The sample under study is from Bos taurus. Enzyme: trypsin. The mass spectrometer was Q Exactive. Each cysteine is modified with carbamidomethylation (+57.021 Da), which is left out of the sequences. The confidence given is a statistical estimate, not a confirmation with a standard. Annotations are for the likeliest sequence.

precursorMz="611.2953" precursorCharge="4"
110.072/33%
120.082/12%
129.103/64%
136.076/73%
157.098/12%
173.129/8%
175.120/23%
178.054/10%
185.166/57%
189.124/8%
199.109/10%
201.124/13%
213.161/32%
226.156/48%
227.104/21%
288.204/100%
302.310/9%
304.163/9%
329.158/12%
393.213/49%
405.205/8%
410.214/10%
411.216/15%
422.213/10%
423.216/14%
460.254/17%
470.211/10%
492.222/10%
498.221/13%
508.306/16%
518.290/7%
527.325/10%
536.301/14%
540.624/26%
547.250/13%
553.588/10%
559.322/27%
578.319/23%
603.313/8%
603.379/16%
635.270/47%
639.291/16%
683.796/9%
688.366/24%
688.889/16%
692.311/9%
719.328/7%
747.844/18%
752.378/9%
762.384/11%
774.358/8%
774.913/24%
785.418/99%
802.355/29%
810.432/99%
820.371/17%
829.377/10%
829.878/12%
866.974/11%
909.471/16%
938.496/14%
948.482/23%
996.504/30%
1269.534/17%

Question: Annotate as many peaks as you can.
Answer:
imm H 110.072
imm F 120.082
internal-VG-CO 129.103
imm Y 136.076
internal-VG 157.098
y_1 175.120
internal-PE-CO 199.109
internal-PK 226.156
internal-PE 227.104
y_2 288.204
b_3 329.158
y_7++ 393.213
y_4 460.254
b_7++ 470.211
b_4 492.222
internal-PEVGD 498.221
y_5 559.322
y_10-H2O++ 578.319
b_10++ 635.270
b_5 639.291
b_11++ 683.796
y_6 688.366
b_12++ 747.844
y_13++ 752.378
a_6 774.358
y_7 785.418
b_6 802.355
b_13-H2O++ 820.371
b_13++ 829.377
b_13++ 13C 829.878
y_8 948.482
b_10 1269.534

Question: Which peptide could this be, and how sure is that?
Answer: RGDYFYHSENPKYPEVGDLR, probability 99%

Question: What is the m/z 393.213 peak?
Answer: The signal at m/z 393.213 corresponds to y_7++, namely the last 7 residues (PEVGDLR), charge 2+.

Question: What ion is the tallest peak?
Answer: m/z 288.204 represents y_2, namely the last 2 residues (LR), charge 1+.

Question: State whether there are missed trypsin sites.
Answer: missed=2; after R1 and K12.

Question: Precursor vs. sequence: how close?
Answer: m/z (calc) = 611.2923; error = +4.9 ppm.